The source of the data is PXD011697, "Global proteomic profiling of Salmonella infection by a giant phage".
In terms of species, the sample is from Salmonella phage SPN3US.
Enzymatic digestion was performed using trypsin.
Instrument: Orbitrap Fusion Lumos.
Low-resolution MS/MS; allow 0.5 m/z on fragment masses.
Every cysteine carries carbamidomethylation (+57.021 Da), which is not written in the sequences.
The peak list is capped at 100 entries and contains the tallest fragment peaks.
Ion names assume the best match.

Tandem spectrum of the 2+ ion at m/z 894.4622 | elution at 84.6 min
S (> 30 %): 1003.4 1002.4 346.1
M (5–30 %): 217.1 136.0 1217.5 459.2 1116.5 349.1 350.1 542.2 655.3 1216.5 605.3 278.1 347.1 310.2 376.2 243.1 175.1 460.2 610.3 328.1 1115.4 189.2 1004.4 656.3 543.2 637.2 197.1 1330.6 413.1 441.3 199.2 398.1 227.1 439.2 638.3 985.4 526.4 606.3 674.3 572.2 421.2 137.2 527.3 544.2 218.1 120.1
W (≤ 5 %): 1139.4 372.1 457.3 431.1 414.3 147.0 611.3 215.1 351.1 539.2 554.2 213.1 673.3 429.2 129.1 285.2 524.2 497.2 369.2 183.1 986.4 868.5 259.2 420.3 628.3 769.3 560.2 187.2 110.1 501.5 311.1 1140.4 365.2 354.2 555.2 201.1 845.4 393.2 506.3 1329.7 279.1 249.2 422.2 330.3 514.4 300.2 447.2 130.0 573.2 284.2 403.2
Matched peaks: 175.1 (y1 +R), 393.2 (y2 +W(diox)), 506.3 (y3 +L), 605.3 (y4 +V), 1002.4 (y8), 1216.5 (y10 +TL), 1329.7 (y11 +L), 217.1 (b2 +SE), 346.1 (b3 +E), 459.2 (b4 +L), 572.2 (b5 +L), 673.3 (b6 +T), 376.2 (y2-NH3), 985.4 (y8-NH3), 328.1 (b3-H2O), 441.3 (b4-H2O), 554.2 (b5-H2O), 655.3 (b6-H2O), 431.1 (a4), 460.2 (b4 M+1), 606.3 (y4 M+1), 656.3 (b6-H2O M+1), 986.4 (y8-NH3 M+1)
Putative peptide: SEELLTLPANDVLW(diox)R (confidence 0.90)
Modifications: dioxidation on W14; Chemical formula: C79H126N20O27; Theoretical neutral mass: 1786.9101 Da; Error: -0.2 ppm; Explained intensity: 35%; Bonds covered: 10 of 14; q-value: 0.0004; Neutral mass: 1786.910 Da; Order taken from the database: S1-E2, P8-D11